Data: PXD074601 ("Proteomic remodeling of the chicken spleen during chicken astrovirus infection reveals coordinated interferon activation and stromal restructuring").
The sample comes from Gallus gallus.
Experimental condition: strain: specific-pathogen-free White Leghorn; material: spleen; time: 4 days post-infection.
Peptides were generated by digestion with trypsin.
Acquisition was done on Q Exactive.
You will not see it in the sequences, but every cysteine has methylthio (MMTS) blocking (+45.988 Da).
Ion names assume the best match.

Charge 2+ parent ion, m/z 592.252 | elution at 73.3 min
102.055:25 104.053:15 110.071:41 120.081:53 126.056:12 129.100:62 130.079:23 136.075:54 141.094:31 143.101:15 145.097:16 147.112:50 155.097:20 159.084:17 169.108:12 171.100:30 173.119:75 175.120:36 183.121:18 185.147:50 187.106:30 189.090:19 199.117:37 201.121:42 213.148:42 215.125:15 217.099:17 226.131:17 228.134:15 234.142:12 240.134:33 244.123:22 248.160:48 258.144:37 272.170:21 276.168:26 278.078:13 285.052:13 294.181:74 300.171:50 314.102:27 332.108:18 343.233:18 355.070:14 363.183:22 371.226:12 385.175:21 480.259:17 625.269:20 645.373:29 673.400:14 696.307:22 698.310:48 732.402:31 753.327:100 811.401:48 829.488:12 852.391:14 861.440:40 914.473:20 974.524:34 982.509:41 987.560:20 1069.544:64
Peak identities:
102.06  a1
147.11  y1
189.09  a2
248.16  y2
314.10  b3-H2O
332.11  b3
363.18  y3
625.27  y5
696.31  y6
753.33  y7
852.39  y8
Leading candidate: ESDVGACLDTK (almost certain, 99%)
Modified residues: only the fixed ones | Explained intensity: 19% | Bond coverage: 7 of 10 | Protein match: Albumin (ALB, P19121) | Location: 199-209 | Species: Gallus gallus | Precursor neutral mass: 1182.489 Da